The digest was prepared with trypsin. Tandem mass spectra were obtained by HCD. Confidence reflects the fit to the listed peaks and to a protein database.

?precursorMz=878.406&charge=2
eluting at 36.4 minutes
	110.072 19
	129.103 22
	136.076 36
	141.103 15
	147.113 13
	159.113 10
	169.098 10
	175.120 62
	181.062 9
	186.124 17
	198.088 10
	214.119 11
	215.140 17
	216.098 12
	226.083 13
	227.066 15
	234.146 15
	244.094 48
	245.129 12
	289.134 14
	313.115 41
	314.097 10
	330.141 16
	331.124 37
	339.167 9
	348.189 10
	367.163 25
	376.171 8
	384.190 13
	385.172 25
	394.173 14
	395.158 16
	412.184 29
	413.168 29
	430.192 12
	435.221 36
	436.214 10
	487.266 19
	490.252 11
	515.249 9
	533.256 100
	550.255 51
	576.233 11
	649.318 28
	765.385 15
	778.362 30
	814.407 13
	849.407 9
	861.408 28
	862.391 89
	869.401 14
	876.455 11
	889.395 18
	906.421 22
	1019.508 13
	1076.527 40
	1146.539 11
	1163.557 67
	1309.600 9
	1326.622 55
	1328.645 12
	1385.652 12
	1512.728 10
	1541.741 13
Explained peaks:
y1 +K: 147.113
y2 +S: 234.146
y3 +N: 348.189
y4 +S: 435.221
y5 +D: 550.255
y6 +V: 649.318
y7 +E: 778.362
y8 +Q: 906.421
y9 +L: 1019.508
y10 +G: 1076.527
y11 +S: 1163.557
y12 +Y: 1326.622
y14 +SV: 1512.728
b2 +QD: 244.094
b3 +S: 331.124
b4 +V: 430.192
y1-H2O: 129.103
y8-NH3: 889.395
y11-NH3: 1146.539
y12-NH3: 1309.600
b2-H2O: 226.083
b2-NH3: 227.066
b3-H2O: 313.115
b3-NH3: 314.097
b4-H2O: 412.184
b4-NH3: 413.168
b5-NH3: 576.233
a2: 216.098
p-H2O(2+): 869.401
Imm-Y: 136.076
Likeliest peptide: QDSVYSGLQEVDSNSK (99%)
Elemental formula: C72H114N20O31
Intensity explained: 53%
Measured neutral mass: 1754.797 Da
Residues whose order the peaks leave open: Q1-D2